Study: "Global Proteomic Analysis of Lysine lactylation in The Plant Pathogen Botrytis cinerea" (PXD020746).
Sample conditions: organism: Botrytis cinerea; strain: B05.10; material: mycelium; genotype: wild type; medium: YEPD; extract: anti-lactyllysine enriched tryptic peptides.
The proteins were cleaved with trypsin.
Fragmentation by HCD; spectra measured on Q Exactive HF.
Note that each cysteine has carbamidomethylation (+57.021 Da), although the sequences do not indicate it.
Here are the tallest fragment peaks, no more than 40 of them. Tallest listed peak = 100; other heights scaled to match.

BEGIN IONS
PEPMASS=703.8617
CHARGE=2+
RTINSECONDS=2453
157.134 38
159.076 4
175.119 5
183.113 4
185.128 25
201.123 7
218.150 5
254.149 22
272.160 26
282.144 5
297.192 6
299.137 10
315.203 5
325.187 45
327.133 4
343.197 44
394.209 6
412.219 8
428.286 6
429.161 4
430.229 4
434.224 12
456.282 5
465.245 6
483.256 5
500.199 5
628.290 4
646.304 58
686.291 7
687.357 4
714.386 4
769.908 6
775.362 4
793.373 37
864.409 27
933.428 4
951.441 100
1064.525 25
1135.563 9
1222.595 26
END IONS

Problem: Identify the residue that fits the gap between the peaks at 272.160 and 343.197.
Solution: The residue matching the gap of 71.037 is alanine (A), residue mass 71.037.

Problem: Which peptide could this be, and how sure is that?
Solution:
- AISAISAFPDSEAK 99%

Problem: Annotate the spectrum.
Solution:
m/z 951.441: y(9)
m/z 646.304: y(6)
m/z 325.187: b(4)-H2O
m/z 343.197: b(4)
m/z 157.134: a(2)
m/z 793.373: y(7)
m/z 864.409: y(8)
m/z 272.160: b(3)
m/z 1222.595: y(12)
m/z 185.128: b(2)
m/z 1064.525: y(10)
m/z 254.149: b(3)-H2O
m/z 434.224: y(4)
m/z 1135.563: y(11)
m/z 201.123: y(2)-NH3
m/z 428.286: a(5)
m/z 218.150: y(2)
m/z 315.203: a(4)
m/z 456.282: b(5)
m/z 500.199: internal-PDSEA
m/z 775.362: y(7)-H2O
m/z 429.161: internal-PDSE
m/z 628.290: y(6)-H2O
m/z 159.076: internal-SA
m/z 933.428: y(9)-H2O

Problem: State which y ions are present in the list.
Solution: y2, y4, y6, y7, y8, y9, y10, y11 and y12.

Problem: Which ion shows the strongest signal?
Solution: Ion: y(9). m/z: 951.441. Corresponds to the last 9 residues (SAFPDSEAK), charge 1+.

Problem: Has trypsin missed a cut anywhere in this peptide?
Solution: Zero missed sites.